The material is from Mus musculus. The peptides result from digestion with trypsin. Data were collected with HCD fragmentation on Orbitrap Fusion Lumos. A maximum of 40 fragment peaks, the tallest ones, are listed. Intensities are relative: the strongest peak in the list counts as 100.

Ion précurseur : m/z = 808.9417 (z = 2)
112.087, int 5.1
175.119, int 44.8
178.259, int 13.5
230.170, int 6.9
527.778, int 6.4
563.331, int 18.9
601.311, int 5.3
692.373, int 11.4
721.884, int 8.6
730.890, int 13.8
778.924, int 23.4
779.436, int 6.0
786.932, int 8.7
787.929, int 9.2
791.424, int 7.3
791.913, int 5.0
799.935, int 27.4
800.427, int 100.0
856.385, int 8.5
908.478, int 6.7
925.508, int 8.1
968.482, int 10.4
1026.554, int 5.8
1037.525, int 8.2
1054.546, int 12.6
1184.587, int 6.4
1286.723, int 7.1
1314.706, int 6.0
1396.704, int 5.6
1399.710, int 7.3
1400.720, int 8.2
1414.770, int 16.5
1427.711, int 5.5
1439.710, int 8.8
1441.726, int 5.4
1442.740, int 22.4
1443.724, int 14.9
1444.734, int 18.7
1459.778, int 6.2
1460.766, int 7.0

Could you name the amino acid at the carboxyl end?
R, that is, arginine.

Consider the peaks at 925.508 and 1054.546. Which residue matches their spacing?
Gap: 129.038 | Match: glutamate (E) | Residue mass: 129.043

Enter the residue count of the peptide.
10 residues long.

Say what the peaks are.
  175.12 y1
  563.33 y4
  692.37 y5
  968.48 y7
  925.51 b5
  1054.55 b6
  527.78 b6 2+
  601.31 b7 2+
  1314.71 b8
  721.88 b9 2+
  779.44 b4-NH3
  908.48 b5-NH3
  1037.53 b6-NH3
  1184.59 b7-NH3
  1026.55 a6
  799.94 parent-H2O 2+
  800.43 parent-NH3 2+
  112.09 immonium R-NH3

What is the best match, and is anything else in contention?
[+304.2071]-STRFEEFLQR
Certainty: confident

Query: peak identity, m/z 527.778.
m/z 527.778 corresponds to b6 2+, i.e. the first 6 residues (STRFEE), charge 2+.